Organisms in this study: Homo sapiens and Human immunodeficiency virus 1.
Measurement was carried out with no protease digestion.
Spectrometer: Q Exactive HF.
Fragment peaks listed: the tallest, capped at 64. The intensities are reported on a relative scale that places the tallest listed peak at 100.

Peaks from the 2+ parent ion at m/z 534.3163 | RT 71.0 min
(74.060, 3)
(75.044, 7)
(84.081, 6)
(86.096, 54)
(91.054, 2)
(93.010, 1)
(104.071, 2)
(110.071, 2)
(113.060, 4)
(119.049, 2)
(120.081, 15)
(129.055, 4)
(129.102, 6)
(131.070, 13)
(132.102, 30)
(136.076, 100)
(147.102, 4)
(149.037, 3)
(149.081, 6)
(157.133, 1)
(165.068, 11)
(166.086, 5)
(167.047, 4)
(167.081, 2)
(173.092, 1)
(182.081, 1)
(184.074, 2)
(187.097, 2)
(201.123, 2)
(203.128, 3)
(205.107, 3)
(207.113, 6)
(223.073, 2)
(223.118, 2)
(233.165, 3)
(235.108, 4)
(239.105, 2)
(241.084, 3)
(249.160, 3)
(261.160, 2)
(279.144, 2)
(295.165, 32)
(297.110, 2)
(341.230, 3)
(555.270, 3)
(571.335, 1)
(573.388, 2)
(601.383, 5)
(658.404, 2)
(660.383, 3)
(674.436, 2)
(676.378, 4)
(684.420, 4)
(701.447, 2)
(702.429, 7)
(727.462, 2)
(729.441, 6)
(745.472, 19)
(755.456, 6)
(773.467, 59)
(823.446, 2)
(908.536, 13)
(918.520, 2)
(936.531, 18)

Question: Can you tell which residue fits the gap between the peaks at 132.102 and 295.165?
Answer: A residue mass of 163.063, that of tyrosine (Y), matches the observed gap of 163.063.

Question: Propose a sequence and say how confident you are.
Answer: LARLFTAYL - 0.99

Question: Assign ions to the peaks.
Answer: 74.060 is T immonium | 86.096 is L/I immonium | 120.081 is F immonium | 132.102 is y1 | 136.076 is Y immonium | 157.133 is a2 | 173.092 is TA internal | 207.113 is AY-CO internal | 233.165 is LF-CO internal | 235.108 is AY internal | 261.160 is LF internal | 295.165 is y2 | 341.230 is b3 | 573.388 is a5 | 601.383 is b5 | 674.436 is a6 | 684.420 is b6-H2O | 702.429 is b6 | 745.472 is a7 | 755.456 is b7-H2O | 773.467 is b7 | 908.536 is a8 | 918.520 is b8-H2O | 936.531 is b8

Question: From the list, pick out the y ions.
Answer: y1 and y2.

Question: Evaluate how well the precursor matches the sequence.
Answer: The error is +0.5 ppm, given a calculated m/z of 534.3160.